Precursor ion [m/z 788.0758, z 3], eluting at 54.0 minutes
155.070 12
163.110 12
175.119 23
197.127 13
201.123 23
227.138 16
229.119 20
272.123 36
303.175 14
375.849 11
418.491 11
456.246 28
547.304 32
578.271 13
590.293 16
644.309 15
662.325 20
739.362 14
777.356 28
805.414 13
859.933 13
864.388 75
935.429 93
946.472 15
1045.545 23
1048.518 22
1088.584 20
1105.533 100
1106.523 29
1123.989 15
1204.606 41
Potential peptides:
- AAELAAGFTNVLVGLASDDMIQR: 99%
Modifications: none
Molecular formula: C102H168N28O34S
Calculated monoisotopic mass: 2361.1998 Da
Precursor error: +2.4 ppm
Bonds covered: 14 of 22
Measured neutral mass: 2361.206 Da
Order not fixed by the main ion series: A1-E3, L4-A5, A6-N10, M20-I21
Peak labels:
155.070 12 ?
163.110 12 ?
175.119 23 y1+
197.127 13 ?
201.123 23 ?
227.138 16 ?
229.119 20 ?
272.123 36 b3+
303.175 14 y2+
375.849 11 ?
418.491 11 ?
456.246 28 b5+
547.304 32 y4+
578.271 13 ?
590.293 16 ?
644.309 15 y5-H2O+
662.325 20 y5+
739.362 14 ?
777.356 28 y6+
805.414 13 ?
859.933 13 ?
864.388 75 y7+
935.429 93 y8+
946.472 15 b10+
1045.545 23 b11+
1048.518 22 y9+
1088.584 20 ?
1105.533 100 y10+
1106.523 29 ?
1123.989 15 ?
1204.606 41 y11+

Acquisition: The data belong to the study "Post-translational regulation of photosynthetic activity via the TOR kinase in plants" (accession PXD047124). The origin of the sample is Nicotiana benthamiana. Experimental condition: material: leaf; treatment: biotin labelling; extract: streptavidin enrichment of biotinylated proteins. The sample was digested using trypsin. The instrument in this experiment was Q Exactive; ions were fragmented by HCD.